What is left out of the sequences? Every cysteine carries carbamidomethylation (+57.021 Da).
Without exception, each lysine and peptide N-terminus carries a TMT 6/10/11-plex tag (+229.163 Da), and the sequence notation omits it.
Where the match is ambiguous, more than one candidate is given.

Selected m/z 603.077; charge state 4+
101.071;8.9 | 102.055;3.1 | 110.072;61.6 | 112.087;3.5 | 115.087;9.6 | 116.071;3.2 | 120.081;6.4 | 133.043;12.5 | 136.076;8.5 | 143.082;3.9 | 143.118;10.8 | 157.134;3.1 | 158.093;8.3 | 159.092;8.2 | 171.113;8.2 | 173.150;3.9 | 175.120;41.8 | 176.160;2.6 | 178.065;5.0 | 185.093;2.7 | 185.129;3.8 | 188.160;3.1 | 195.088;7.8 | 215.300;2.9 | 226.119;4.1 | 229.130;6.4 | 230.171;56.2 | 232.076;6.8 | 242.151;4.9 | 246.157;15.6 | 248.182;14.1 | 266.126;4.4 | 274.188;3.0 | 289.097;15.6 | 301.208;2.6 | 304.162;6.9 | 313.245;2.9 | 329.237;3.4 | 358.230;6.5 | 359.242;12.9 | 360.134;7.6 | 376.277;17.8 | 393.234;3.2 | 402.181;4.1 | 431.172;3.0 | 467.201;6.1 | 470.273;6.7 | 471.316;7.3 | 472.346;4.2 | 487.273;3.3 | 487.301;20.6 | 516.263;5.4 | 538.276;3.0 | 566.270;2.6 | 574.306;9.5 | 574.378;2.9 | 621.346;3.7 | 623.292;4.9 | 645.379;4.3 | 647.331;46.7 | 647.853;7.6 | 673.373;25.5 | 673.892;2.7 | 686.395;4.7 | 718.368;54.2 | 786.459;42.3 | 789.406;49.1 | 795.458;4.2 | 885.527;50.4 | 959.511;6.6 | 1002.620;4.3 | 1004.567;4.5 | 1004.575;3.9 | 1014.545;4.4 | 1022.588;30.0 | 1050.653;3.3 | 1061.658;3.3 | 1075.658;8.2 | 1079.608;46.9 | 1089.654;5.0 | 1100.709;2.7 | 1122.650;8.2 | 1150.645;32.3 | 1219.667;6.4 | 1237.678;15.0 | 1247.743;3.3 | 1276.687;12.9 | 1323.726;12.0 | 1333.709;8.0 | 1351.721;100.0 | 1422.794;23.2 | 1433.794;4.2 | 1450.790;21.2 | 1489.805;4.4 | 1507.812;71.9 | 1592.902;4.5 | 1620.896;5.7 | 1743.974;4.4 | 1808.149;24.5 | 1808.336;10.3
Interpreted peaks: {"175.120": "y1+ +R", "246.157": "y2+ +A", "359.242": "y3+ +I", "487.301": "y4+ +Q", "647.331": "y5+ +C", "718.368": "y6+ +A", "789.406": "y7+ +A", "959.511": "y9+ +GL", "301.208": "b1+ +A", "358.230": "b2+ +G", "487.273": "b3+ +E", "574.306": "b4+ +S", "673.373": "b5+ +V", "786.459": "b6+ +L", "885.527": "b7+ +V", "1022.588": "b8+ +H", "1079.608": "b9+ +G", "1150.645": "b10+ +A", "1237.678": "b11+ +S", "647.853": "b12++ +G", "1351.721": "b13+ +G", "1450.790": "b14+ +V", "1507.812": "b15+ +G", "1620.896": "b16+ +L", "158.093": "y1-NH3+", "229.130": "y2-NH3+", "470.273": "y4-NH3+", "1004.575": "b8-H2O+", "1219.667": "b11-H2O+", "1276.687": "b12-H2O+", "1333.709": "b13-H2O+", "1489.805": "b15-H2O+", "645.379": "a5+", "1122.650": "a10+", "1323.726": "a13+", "1422.794": "a14+", "1592.902": "a16+", "115.087": "AA-CO internal", "143.082": "AA internal", "143.118": "GL-CO internal", "157.134": "LA-CO internal", "171.113": "GL internal", "185.129": "LA internal", "195.088": "HG internal", "232.076": "AC internal", "242.151": "QI internal", "266.126": "HGA internal", "289.097": "CQ internal", "360.134": "ACQ internal", "402.181": "CQI internal", "431.172": "AACQ internal", "101.071": "imm Q", "102.055": "imm E", "110.072": "imm H", "112.087": "imm R-NH3", "133.043": "imm C(cam)", "230.171": "intact tag"}
Proposed peptides:
- AGESVLVHGASGGVGLAACQIAR: secure
Modified residues: only the fixed ones | Molecular formula: C99[13C]4H174N31[15N]O32S | Monoisotopic mass: 2408.2797 Da | Matched intensity: 82% | Species: Homo sapiens | Observed mass: 2408.279 Da | Order not shown by the fragments: none

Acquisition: Material from Homo sapiens was analysed. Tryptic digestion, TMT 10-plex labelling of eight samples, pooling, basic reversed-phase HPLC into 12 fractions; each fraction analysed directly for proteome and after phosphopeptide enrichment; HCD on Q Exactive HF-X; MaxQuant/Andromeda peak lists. Conditions of this sample: strain: iPSC line with NKX2-1 GFP and SFTPC tdTomato reporters; material: iPSC-derived alveolar epithelial type 2 cells; genotype: doxycycline-inducible KRAS G12D in AAVS1; extract: whole proteome; tmt mix: doxycycline vs vehicle. The digesting enzyme was trypsin. Spectra were acquired on Q Exactive HF-X. Fragment peaks have been charge-reduced to 1+ wherever their charge could be determined.